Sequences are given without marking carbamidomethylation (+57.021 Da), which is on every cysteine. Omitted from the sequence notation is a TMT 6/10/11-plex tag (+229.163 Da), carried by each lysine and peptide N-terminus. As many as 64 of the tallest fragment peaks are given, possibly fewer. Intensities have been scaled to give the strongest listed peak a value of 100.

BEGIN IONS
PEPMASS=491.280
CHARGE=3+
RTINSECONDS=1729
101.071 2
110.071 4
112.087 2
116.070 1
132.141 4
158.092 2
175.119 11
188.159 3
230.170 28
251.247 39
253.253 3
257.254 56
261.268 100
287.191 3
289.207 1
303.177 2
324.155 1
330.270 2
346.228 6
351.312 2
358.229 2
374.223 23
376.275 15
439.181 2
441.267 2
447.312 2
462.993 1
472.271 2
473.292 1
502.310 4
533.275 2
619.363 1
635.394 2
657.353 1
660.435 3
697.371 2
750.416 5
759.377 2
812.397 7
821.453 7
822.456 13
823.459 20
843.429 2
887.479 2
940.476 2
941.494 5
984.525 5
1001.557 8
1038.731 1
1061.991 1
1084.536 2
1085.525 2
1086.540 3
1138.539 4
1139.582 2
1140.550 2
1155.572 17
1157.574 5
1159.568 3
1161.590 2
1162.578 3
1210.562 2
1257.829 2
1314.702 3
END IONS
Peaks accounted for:
175.119	y1+
303.177	y2+
660.435	y3+
1001.557	y6+
287.191	b1+
374.223	b2+
697.371	b5+
812.397	b6+
158.092	y1-NH3+
887.479	y5-NH3+
984.525	y6-NH3+
346.228	a2+
101.071	imm Q
112.087	imm R-NH3
230.170	whole tag
Best candidate: GSPPEDKQR
Conf.: 99%
Modified residues: only the fixed ones | Formula: C57[13C]8H108N16[15N]2O20 | Matched intensity: 22% | Precursor neutral mass: 1470.818 Da | Order taken from the database: P4-E5

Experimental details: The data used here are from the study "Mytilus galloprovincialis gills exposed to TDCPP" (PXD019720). The sample under study is from Mytilus galloprovincialis. Sample details: run type: fraction series; material: gills; mixed conditions: control, solvent control (acetone) and TDCPP 10 µg/L at 7 and 28 days; extract: high pH reversed-phase peptide fraction; fraction: fraction 3. Protein digestion was performed with trypsin. MS used: LTQ Orbitrap Elite.